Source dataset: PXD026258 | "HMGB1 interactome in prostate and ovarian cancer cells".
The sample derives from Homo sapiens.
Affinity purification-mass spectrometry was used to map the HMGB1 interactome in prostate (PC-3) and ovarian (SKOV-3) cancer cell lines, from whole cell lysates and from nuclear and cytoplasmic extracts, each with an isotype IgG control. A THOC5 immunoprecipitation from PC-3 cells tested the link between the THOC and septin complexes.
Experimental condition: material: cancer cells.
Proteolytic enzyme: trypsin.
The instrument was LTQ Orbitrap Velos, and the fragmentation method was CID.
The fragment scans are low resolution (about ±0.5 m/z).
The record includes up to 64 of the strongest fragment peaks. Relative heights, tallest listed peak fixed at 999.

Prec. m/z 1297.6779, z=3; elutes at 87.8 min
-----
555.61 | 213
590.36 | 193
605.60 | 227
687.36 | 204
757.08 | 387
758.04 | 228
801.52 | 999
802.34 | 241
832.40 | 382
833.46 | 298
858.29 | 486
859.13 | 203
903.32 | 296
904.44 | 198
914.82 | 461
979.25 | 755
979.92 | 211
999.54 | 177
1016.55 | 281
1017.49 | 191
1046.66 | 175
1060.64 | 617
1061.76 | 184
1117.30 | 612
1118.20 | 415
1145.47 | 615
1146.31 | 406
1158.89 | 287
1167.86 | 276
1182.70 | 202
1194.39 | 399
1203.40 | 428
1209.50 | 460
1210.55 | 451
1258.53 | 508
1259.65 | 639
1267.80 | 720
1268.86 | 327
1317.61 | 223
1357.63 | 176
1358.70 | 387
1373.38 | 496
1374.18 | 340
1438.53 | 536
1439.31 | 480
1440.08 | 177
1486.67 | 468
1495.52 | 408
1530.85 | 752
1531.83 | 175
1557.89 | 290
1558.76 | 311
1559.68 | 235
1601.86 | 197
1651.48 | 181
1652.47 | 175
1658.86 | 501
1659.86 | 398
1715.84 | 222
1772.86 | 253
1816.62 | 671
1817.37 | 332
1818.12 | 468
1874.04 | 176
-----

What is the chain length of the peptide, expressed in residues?
It has 38 residues.

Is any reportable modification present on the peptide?
Nope.

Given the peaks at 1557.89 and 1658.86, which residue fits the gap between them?
Peak-to-peak difference 100.97; matches threonine (T), residue mass 101.05.

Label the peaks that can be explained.
- b12^2, 555.61
- y5, 590.36
- b13^2, 605.60
- b17^2, 801.52
- y8, 832.40
- b18^2, 858.29
- y9, 903.32
- y9 13C, 904.44
- b19^2, 914.82
- b20^2, 979.25
- y10, 1016.55
- y10 13C, 1017.49
- b21^2, 1060.64
- b22^2, 1117.30
- y11, 1145.47
- y11 13C, 1146.31
- b23^2, 1167.86
- b24^2, 1203.40
- b13, 1209.50
- y12, 1258.53
- b25^2, 1267.80
- b26^2, 1317.61
- y13, 1357.63
- b27^2, 1373.38
- b28^2, 1438.53
- y14, 1486.67
- y15, 1557.89
- b31^2, 1558.76
- b33^2, 1651.48
- y16, 1658.86
- y16 13C, 1659.86
- b36^2, 1816.62

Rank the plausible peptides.
TTSHGRVGATAAVYSAAILEYLTAEVLELAGNASKDLK (confidence 90%)

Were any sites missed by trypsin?
2 (after R6 and K35).

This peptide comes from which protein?
Histone H2A.Z (H2AZ1, P0C0S5), residues 41 to 78; it is shared, with other genes numbering 1.